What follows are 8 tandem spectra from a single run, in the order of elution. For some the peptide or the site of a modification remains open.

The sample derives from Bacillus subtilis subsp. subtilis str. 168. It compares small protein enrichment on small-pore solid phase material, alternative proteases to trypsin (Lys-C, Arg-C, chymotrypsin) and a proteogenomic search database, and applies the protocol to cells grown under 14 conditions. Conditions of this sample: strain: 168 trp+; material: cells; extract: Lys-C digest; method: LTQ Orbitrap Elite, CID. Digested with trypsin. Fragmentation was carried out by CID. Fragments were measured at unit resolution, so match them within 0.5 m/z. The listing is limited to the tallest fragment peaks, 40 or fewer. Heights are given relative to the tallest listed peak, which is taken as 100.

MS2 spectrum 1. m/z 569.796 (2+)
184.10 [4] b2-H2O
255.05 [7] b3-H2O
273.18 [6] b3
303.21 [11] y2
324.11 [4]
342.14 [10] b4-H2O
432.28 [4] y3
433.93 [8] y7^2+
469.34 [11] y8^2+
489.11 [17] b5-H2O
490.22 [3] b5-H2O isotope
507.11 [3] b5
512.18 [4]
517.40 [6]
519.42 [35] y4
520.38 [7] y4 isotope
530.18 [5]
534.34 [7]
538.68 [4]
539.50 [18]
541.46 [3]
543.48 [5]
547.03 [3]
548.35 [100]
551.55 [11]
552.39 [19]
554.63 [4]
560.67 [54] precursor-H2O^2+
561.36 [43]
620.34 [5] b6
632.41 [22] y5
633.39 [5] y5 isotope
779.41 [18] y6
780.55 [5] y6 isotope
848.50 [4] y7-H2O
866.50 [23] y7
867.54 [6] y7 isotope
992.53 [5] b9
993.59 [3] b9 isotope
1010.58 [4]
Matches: {"(+43.01)-GTASFLSERK": "fair"}

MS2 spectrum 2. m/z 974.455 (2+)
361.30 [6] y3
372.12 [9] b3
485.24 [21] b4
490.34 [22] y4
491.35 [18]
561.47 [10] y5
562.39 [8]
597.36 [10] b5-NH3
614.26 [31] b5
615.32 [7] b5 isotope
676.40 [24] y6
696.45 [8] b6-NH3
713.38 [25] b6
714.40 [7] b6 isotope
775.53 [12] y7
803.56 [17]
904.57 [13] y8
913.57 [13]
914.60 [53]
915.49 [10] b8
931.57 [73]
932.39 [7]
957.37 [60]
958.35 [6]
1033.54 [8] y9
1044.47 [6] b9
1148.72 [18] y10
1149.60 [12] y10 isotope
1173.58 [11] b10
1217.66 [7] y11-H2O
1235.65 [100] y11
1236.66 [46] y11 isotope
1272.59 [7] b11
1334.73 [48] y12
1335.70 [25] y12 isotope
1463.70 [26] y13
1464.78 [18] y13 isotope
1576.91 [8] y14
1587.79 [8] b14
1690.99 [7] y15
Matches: {"(+57.02)-AENLEVSDEEVDAELTK": "fair"}

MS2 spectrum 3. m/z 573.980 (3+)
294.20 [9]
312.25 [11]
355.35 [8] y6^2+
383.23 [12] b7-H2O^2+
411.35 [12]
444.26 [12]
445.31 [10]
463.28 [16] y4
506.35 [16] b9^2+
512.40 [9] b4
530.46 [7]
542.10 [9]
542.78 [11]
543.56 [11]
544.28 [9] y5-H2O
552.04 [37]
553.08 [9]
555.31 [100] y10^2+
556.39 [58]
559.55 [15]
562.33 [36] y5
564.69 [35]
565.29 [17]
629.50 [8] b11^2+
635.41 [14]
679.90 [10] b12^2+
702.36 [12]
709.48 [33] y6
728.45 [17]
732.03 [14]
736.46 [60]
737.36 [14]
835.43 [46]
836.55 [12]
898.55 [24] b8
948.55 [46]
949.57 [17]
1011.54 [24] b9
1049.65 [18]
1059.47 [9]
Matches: {"(+43.01)-KVQLVGDDLFVTNTK": "fair", "K(+43.01)VQLVGDDLFVTNTK": "speculative"}
The fragments leave the site open.

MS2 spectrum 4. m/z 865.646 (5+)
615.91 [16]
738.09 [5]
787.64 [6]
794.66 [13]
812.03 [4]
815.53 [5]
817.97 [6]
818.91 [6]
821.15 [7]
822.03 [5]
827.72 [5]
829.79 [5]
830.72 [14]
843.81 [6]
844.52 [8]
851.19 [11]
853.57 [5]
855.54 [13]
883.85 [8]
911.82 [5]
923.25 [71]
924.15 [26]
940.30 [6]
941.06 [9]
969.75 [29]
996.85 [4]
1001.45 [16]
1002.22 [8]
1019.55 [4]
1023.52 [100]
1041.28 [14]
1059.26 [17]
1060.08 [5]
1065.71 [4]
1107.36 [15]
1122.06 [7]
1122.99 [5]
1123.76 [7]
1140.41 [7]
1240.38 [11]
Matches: unknown

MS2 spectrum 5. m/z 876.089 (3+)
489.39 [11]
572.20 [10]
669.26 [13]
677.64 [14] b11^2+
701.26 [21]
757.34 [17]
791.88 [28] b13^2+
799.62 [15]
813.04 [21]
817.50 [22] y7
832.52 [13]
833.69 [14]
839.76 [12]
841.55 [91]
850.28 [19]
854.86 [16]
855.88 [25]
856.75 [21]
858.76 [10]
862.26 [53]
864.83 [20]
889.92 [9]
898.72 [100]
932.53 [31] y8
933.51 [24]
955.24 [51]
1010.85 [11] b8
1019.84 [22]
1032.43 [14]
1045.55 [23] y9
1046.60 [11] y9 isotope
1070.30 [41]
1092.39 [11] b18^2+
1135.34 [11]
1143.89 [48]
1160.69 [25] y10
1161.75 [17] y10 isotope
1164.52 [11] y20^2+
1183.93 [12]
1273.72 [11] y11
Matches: {"(+43.01)-KKPLEELELDDLDLDEEDAEPK": "speculative", "K(+43.01)KPLEELELDDLDLDEEDAEPK": "speculative"}
The fragments leave the site open.

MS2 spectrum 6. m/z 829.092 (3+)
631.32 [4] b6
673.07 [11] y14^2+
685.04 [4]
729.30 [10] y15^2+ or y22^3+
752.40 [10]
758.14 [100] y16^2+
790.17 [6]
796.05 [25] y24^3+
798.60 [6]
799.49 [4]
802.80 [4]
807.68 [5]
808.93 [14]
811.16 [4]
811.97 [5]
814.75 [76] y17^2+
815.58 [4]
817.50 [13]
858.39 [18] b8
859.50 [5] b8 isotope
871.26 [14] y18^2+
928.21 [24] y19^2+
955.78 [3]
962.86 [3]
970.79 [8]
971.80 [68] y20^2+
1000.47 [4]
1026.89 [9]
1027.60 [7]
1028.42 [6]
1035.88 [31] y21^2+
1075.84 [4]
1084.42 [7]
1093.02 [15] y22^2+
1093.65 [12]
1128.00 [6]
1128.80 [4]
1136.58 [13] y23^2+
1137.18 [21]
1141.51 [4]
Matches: {"(+43.01)-GISDQSNLLGLNAAIEAARAGESGK": "tentative"}

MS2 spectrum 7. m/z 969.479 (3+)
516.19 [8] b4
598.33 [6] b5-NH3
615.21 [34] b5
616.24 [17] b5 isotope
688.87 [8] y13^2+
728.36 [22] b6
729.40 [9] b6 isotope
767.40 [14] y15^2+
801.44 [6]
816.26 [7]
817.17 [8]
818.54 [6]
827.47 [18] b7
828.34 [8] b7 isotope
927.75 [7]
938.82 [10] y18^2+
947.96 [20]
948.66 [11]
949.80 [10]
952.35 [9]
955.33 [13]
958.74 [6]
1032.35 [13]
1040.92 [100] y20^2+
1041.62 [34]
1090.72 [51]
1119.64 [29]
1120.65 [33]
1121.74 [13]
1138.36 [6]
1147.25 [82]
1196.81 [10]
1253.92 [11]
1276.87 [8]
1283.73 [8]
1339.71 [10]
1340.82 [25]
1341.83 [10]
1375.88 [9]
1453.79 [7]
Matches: {"(+43.01)-NDENVLVFGEDVGVNGGVFRATEGLQK": "speculative"}

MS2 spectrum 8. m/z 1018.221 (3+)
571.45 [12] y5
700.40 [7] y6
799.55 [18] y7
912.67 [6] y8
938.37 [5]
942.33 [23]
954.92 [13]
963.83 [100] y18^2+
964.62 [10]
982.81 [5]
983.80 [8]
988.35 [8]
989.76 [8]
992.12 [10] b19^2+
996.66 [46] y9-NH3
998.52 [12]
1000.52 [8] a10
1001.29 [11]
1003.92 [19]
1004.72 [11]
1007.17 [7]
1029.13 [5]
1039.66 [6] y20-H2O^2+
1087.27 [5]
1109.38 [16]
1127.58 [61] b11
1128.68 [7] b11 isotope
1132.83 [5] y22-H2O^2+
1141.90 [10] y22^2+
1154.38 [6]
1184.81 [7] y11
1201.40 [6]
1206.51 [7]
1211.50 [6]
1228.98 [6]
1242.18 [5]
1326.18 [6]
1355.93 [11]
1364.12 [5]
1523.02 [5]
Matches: {"TVEQAIEEGAVPVK(+43.01)LGGFNGTIVEPTILK": "speculative"}